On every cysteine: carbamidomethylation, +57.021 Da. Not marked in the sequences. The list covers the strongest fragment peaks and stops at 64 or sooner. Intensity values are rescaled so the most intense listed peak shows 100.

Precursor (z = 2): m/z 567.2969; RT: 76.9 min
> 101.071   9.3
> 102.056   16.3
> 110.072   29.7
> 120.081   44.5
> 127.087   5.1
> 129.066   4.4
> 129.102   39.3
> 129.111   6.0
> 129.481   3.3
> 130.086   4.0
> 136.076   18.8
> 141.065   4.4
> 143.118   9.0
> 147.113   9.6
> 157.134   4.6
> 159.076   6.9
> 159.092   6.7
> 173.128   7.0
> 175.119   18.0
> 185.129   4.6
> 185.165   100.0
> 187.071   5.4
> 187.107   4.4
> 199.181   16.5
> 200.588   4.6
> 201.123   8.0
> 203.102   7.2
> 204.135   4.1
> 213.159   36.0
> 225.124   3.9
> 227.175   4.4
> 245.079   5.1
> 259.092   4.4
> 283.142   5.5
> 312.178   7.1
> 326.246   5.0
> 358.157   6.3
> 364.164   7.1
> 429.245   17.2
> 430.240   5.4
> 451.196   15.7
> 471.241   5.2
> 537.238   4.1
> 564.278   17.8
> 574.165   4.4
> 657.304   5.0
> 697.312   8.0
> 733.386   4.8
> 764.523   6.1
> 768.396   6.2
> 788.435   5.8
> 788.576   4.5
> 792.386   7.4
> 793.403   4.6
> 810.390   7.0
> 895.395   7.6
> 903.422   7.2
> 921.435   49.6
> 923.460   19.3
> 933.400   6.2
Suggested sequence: LVEDILSGCK, 99%
Modified residues: only the fixed ones
Elemental formula: C48H84N12O17S
Monoisotopic mass: 1132.5798 Da
Intensity explained: 45%
Cleavages seen: 6 of 9
Protein match: Maternal embryonic leucine zipper kinase (Melk, Q61846)
Residues: 633-642
Annotation:
immonium E	102.06
y1-H2O	129.10
y1-NH3	130.09
y1	147.11
a2	185.17
b2	213.16
y3	364.16
y4	451.20
int EDIL	471.24
y5	564.28
y7	792.39
y8-H2O	903.42
y8	921.44

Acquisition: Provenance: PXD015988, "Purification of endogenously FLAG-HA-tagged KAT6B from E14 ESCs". The sample derives from Mus musculus. Endogenous KAT6B was tagged at its N-terminus with FLAG-HA by CRISPR editing in mouse E14 embryonic stem cells, and KAT6B with its associated proteins was purified from nuclear extract by anti-FLAG affinity purification to identify interaction partners. Three replicate purifications were analysed. Conditions of this sample: strain: E14 embryonic stem cells; material: nuclear extract; genotype: endogenous N-terminal FLAG-HA-tagged Kat6b; treatment: FLAG affinity purification, bait KAT6B; extract: anti-FLAG pull-down eluate, in-gel trypsin digest. Proteins were digested with trypsin. The instrument in this experiment was Orbitrap Fusion Lumos; ions were fragmented by HCD.